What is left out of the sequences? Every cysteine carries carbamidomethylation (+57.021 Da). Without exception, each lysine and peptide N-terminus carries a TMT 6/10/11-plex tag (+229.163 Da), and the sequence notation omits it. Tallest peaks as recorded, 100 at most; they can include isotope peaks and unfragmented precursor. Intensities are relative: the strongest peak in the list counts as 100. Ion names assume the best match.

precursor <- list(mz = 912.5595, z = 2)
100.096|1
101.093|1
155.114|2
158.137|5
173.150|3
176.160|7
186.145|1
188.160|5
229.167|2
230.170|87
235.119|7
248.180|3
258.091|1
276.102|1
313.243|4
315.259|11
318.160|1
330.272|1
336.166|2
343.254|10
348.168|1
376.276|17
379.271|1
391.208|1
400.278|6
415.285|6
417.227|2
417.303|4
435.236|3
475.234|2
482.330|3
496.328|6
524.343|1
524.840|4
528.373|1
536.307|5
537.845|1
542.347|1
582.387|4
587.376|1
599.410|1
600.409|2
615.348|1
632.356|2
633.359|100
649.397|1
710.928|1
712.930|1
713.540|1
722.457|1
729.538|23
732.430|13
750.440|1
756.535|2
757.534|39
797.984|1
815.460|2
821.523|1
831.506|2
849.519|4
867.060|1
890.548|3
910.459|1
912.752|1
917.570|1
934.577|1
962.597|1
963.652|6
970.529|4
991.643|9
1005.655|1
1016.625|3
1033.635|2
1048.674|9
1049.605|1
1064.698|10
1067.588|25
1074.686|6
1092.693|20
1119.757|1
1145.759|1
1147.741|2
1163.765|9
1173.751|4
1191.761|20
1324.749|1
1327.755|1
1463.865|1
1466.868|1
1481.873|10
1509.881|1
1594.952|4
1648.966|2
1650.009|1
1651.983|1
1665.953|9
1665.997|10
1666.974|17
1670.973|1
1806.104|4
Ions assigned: 376.276 = y1 +K, 536.307 = y2 +C, 633.359 = y3 +P, 732.430 = y4 +V, 970.529 = y6 +HT, 1067.588 = y7 +P, 712.930 = y8^2 +K, 1481.873 = y9 +G, 343.254 = b1 +I, 400.278 = b2 +G, 757.534 = b3 +K, 991.643 = b5 +PH, 496.328 = b5^2, 1092.693 = b6 +T, 1191.761 = b7 +V, 615.348 = y3-H2O, 815.460 = y5-H2O, 1463.865 = y9-H2O, 1074.686 = b6-H2O, 537.845 = b6-H2O^2, 1173.751 = b7-H2O, 587.376 = b7-H2O^2, 315.259 = a1, 729.538 = a3, 963.652 = a5, 1064.698 = a6, 1163.765 = a7, 235.119 = internal-PH, 258.091 = internal-PC, 336.166 = internal-PHT, 415.285 = internal-GK, 435.236 = internal-PHTV, 649.397 = internal-GKPH, 230.170 = intact tag
Assignment: IGKPHTVPCK
ID confidence: 99%
Other possibilities: none in contention
Modified residues: only the fixed ones
Calculated mass: 1823.1060 Da
Matched intensity: 75%
Bonds covered: 9 of 9
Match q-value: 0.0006

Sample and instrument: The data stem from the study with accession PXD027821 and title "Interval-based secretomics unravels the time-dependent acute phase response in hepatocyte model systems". The sample was obtained from Homo sapiens. Recorded for this sample: material: secretome (cell culture supernatant). Digestion enzyme: trypsin. Recorded on Q Exactive.